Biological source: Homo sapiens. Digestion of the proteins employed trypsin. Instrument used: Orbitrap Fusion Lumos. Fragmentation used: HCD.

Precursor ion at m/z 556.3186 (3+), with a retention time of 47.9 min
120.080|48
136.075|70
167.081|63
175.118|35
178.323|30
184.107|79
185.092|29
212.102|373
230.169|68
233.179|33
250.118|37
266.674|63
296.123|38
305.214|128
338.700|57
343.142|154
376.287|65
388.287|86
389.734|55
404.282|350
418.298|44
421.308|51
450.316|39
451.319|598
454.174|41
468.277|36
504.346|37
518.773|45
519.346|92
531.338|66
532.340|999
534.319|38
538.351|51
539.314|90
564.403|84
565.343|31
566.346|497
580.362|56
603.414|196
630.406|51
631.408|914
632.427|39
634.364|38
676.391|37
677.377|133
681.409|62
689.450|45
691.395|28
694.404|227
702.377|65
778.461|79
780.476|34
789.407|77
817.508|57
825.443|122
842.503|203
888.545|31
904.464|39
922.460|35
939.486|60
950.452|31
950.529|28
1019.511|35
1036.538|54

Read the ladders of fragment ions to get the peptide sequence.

The precursor ion (m/z 556.3186, charge 3+) has a neutral mass of 1665.934 Da.

The y-ion series, read from the C-terminus, with a start of 19.018 (water plus a proton):
y1 451.319: +432.301 = K(+304.21)
y2 566.346: +115.027 = D
y3 694.404: +128.058 = Q
y4 825.443: +131.039 = M
y5 939.486: +114.043 = N
y6 1036.538: +97.052 = P
From the final y ion to the full peptide (MH+): 630.40 = an open gap

b ladder, read from the N-terminal end, beginning with a proton (1.007):
b1 404.282: +403.275 = V with the terminal +304.21
b2 532.340: +128.058 = Q
b3 631.408: +99.068 = V
b5 842.503: +211.095 = a gap that fits N + P (order open)

The spectrum is assigned to [+304.2071]-VQVPNMQDK[+304.2071], calculated mass 1665.937 Da.

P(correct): 0.99
Interpreted peaks: 451.32 [y1], 566.35 [y2], 694.40 [y3], 825.44 [y4], 939.49 [y5], 1036.54 [y6], 518.77 [y6++], 404.28 [b1], 532.34 [b2], 631.41 [b3], 842.50 [b5], 676.39 [y3-H2O], 677.38 [y3-NH3], 338.70 [y3-H2O++], 922.46 [y5-NH3], 1019.51 [y6-NH3], 376.29 [a1], 504.35 [a2], 603.41 [a3], 184.11 [int. PN-CO], 212.10 [int. PN], 343.14 [int. PNM], 305.21 [tag ion]